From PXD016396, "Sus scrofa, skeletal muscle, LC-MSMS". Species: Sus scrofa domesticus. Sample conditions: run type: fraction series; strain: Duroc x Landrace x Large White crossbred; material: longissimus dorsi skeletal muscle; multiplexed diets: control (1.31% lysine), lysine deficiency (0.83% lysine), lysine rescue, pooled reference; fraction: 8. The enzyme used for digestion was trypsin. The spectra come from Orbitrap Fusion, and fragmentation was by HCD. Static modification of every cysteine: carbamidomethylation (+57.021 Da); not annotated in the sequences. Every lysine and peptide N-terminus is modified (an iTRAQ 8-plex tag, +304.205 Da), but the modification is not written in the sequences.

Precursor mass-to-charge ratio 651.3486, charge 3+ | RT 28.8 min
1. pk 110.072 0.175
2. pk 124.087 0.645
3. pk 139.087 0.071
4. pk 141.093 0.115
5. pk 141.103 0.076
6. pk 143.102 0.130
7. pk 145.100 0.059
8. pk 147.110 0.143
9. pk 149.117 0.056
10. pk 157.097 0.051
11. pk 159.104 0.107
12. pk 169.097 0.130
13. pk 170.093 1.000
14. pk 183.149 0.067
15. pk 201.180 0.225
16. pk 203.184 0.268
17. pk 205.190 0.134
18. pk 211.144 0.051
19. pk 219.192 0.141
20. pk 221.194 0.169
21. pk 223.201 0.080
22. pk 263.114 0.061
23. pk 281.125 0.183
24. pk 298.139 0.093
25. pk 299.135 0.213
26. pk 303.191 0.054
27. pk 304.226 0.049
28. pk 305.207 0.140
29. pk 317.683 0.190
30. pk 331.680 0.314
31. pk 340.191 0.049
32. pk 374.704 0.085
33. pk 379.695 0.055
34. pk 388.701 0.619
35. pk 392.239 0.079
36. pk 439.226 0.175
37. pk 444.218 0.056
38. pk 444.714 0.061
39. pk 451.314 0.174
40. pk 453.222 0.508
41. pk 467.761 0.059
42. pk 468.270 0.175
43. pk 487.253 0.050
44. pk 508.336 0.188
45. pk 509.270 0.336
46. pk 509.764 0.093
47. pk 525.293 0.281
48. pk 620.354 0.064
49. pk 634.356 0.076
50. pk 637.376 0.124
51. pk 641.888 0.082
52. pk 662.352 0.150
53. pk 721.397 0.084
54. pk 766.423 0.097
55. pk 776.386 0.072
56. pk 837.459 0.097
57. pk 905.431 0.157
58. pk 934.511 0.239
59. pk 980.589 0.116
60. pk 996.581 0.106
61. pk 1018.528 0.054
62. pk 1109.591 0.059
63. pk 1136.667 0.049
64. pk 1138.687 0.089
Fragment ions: y1 +K = 451.314, y2 +G = 508.336, y3 +E = 637.376, y4 +E = 766.423, y5 +A = 837.459, y6 +P = 934.511, y6²⁺ = 467.761, b1 +Y = 468.270, b2 +G = 525.293, b3 +H = 662.352, b3²⁺ = 331.680, b4 +N = 776.386, b4²⁺ = 388.701, b5 +E = 905.431, b5²⁺ = 453.222, b6 +L = 1018.528, b6²⁺ = 509.764, y3-NH3 = 620.354, y4-H2O²⁺ = 374.704, b4-H2O²⁺ = 379.695, b5-H2O²⁺ = 444.218, b5-NH3²⁺ = 444.714, a3 = 634.356, PAE internal = 298.139, H immonium = 110.072
Best hit: YGHNELPAEEGK
Match confidence: 0.99
Also possible: -
Elemental formula: C72[13C]14H134N22[15N]2O27; Mass error: -1.1 ppm; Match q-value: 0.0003; Order not fixed by the main ion series: none